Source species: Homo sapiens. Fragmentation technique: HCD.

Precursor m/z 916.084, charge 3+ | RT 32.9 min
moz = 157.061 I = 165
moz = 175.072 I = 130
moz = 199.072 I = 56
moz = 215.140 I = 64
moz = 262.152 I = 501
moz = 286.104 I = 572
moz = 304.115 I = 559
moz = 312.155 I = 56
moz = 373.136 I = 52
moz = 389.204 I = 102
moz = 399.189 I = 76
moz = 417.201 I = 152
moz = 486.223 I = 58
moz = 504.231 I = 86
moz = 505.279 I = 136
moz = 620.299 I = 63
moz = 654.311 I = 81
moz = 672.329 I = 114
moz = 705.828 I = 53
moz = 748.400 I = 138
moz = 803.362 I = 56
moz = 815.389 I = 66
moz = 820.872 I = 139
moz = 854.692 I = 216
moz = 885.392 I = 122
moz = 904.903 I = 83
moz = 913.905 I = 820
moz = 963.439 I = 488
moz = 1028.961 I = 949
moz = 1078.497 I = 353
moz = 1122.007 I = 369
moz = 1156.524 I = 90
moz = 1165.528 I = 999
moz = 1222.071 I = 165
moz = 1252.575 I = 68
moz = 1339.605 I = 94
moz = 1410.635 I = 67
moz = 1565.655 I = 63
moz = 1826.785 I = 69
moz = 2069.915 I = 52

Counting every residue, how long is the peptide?
26 residues in total.

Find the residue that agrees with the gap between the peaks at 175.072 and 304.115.
They sit 129.043 apart, and that matches glutamate (E) (residue mass 129.043).

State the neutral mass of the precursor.
Applying (m/z − 1.00728) × 3 yields 2745.230 Da.

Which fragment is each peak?
y2 at 262.152, y4 at 505.279, y5 at 620.299, y6 at 748.400, y11 at 1252.575, y12 at 1339.605, y13 at 1410.635, y13++ at 705.828, y15++ at 820.872, y16++ at 885.392, y17 at 1826.785, y17++ at 913.905, y18++ at 963.439, y19++ at 1028.961, y21++ at 1122.007, y23++ at 1222.071, b2 at 175.072, b3 at 304.115, b4 at 417.201, b5 at 504.231, y17-H2O++ at 904.903, y22-H2O++ at 1156.524, b2-H2O at 157.061, b3-H2O at 286.104, b4-H2O at 399.189, b5-H2O at 486.223, b7-H2O at 672.329, b8-H2O at 803.362, a4 at 389.204

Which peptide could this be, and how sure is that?
1. SSEISSVMVGETEASSSSQDKDKDSR, 0.99